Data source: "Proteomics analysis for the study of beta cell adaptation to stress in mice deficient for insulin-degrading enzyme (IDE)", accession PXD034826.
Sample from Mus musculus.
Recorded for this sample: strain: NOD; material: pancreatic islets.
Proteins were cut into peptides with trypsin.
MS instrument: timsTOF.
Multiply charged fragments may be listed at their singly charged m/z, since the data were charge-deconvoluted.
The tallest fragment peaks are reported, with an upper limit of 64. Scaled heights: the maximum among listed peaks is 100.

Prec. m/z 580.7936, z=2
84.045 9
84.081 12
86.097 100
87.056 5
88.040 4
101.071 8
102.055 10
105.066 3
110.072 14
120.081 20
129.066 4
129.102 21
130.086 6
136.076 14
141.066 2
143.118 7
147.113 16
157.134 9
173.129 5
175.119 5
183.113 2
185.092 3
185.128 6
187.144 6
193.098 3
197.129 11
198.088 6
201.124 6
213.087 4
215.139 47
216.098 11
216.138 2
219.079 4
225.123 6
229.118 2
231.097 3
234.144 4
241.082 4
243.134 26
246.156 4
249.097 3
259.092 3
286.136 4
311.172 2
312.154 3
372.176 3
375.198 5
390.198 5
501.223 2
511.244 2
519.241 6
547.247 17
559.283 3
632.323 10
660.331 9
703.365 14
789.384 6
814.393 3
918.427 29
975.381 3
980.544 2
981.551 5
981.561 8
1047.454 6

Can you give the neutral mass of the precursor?
Taking the proton mass 1.00728 off the m/z and then multiplying by 2 gives 1159.573 Da.

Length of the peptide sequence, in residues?
10 residues long.

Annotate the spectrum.
147.113: y1 +K
390.198: y3 +NE
519.241: y4 +E
632.323: y5 +L
703.365: y6 +A
243.134: b2 +EL
129.102: y1-H2O
130.086: y1-NH3
814.393: y7-NH3
225.123: b2-H2O
312.154: b3-H2O
102.055: a1
215.139: a2
157.134: int. AL-CO
173.129: int. LS-CO
183.113: int. LS-H2O
185.128: int. AL
198.088: int. SQ-H2O
201.124: int. LS
216.098: int. SQ
84.045: immonium E-H2O
84.081: immonium K-NH3
86.097: immonium L/I
87.056: immonium N
101.071: immonium Q

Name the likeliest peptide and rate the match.
#1 ELSQALENEK	0.99

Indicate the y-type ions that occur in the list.
y1, y3, y4, y5 and y6.

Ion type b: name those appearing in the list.
b2.

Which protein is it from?
Golgb1 protein (Golgb1, B2RWW2), residues 1849 to 1858.